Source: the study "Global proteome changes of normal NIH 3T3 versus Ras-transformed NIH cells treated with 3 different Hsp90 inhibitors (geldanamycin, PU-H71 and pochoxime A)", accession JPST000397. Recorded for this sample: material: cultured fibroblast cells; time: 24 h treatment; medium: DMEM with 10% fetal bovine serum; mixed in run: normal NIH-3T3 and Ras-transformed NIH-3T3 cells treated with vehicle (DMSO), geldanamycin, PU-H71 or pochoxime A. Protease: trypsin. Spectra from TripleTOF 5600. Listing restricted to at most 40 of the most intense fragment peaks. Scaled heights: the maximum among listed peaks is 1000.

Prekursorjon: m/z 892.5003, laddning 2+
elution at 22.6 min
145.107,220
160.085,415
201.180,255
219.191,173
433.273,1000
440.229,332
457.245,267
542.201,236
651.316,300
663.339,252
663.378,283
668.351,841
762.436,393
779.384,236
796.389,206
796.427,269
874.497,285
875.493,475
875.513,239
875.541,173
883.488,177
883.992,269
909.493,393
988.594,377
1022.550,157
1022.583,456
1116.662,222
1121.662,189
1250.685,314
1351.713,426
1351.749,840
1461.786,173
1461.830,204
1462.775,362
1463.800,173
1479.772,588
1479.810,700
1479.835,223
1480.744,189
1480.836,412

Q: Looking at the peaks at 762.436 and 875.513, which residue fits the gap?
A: Gap of 113.077 observed, consistent with residue mass 113.084 for leucine or isoleucine (L/I).

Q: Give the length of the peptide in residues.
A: Peptide length = 13 residues.

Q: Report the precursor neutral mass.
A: In daltons, 1782.986, from (m/z − 1.00728) × 2.

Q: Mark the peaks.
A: 433.273 is b1, 440.229 is y4-NH3, 457.245 is y4, 651.316 is y6-NH3, 668.351 is y6, 762.436 is b4, 779.384 is y7-NH3, 875.513 is b5, 883.488 is prec-H2O 2+, 883.992 is prec-NH3 2+, 909.493 is y8, 988.594 is b6, 1022.583 is y9, 1116.662 is b7, 1121.662 is y10, 1250.685 is y11, 1351.749 is y12

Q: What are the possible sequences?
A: [iTRAQ8plex]-QTEVLLQPNPNAR
Confidence: high, 99%